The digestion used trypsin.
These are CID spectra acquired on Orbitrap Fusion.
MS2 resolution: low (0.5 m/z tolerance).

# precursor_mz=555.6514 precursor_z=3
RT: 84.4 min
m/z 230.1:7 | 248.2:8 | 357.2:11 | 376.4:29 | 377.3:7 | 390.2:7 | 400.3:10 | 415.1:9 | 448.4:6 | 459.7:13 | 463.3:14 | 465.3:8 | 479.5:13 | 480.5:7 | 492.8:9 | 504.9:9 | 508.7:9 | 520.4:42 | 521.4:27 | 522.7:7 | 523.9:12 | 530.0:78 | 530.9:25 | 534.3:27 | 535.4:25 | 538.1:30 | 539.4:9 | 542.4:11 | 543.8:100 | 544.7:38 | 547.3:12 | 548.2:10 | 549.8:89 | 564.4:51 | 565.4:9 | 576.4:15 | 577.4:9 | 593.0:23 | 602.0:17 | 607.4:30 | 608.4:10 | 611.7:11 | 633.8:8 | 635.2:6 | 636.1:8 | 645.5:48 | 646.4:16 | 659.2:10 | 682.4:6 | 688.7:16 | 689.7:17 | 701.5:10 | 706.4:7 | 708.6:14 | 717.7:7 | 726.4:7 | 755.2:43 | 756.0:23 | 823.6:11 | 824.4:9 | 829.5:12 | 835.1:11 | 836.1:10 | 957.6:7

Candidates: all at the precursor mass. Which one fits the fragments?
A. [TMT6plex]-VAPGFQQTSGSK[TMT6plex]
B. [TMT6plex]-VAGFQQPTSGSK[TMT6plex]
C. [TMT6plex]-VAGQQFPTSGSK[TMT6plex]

A, i.e. [TMT6plex]-VAPGFQQTSGSK[TMT6plex].

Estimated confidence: confident
Annotated peaks: 376.4 is y1 | 377.3 is y1 iso1 | 400.3 is b2 | 463.3 is y2 | 479.5 is b7 2+ or b3-H2O | 520.4 is y3 | 530.0 is b8 2+ | 549.8 is precursor-H2O 3+ | 564.4 is b9-H2O 2+ | 593.0 is b10-H2O 2+ | 602.0 is b10 2+ | 607.4 is y4 | 608.4 is y4 iso1 | 645.5 is b11 2+ | 701.5 is b5 | 708.6 is y5 | 829.5 is b6 | 957.6 is b7